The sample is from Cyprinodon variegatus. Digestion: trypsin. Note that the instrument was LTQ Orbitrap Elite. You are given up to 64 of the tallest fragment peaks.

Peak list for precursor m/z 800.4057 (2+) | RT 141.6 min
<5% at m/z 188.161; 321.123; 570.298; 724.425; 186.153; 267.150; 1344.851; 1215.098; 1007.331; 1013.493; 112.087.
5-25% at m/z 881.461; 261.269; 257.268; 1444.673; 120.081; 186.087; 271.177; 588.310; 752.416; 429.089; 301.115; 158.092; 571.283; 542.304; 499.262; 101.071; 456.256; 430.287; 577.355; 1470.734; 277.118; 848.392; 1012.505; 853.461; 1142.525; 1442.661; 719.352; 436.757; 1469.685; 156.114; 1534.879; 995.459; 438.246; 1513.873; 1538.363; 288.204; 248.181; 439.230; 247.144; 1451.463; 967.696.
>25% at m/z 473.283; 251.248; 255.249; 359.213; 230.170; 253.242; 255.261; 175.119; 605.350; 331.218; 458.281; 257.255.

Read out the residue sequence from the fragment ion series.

The precursor at m/z 800.4057, charge 2+, has a neutral mass of 1598.797 Da.

y ions in order from the C-terminus, measured from water plus a proton (19.018):
y1 175.119: +156.101 = R
y2 288.204: +113.085 = L/I
y4 473.283: +185.079 = a gap that may be A + N, or G + Q (this step gives no order)
y5 588.310: +115.027 = maybe D
y6 719.352: +131.042 = M
y7 848.392: +129.040 = E
y8 995.459: +147.067 = F
y9 1142.525: +147.066 = F
From the last y ion up to MH+: 457.28 = a gap that may be D + L/I, or E + V, after taking off the terminal +229.16 (this step gives no order)

b-ion ladder, read starting at the N-terminus, from a single proton (1.007):
b1 359.213: +358.206 = E with the terminal +229.16
b2 458.281: +99.068 = V
b3 605.350: +147.069 = F
b4 752.416: +147.066 = F
b5 881.461: +129.045 = E
b6 1012.505: +131.044 = M

Result: (+229.16)-EVFFEM[115.027][185.079]LR, incomplete where a mass is shown. Read L as L or I.

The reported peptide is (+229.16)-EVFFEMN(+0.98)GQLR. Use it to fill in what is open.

115.027 Da is N(+0.98), whose residues add up to 115.027.
185.079 Da is GQ, whose residues add up to 185.080.
Peptide mass: 1598.797 Da (calculated).

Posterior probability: 0.99
Peaks accounted for: {"y4": 473.283, "b1": 359.213, "cleaved tag": 230.170, "y1": 175.119, "b3": 605.350, "a1": 331.218, "b2": 458.281, "b5": 881.461, "Imm-F": 120.081, "int(GQ)": 186.087, "y2-NH3": 271.177, "y5": 588.310, "b4": 752.416, "int(N(+0.98)GQ)": 301.115, "y1-NH3": 158.092, "y5-NH3": 571.283, "Imm-Q": 101.071, "y4-NH3": 456.256, "a2": 430.287, "a3": 577.355, "int(FE)": 277.118, "y7": 848.392, "b6": 1012.505, "a5": 853.461, "y9": 1142.525, "y6": 719.352, "y8": 995.459, "y2": 288.204, "int(VF)": 247.144, "a4": 724.425, "Imm-R-NH3": 112.087}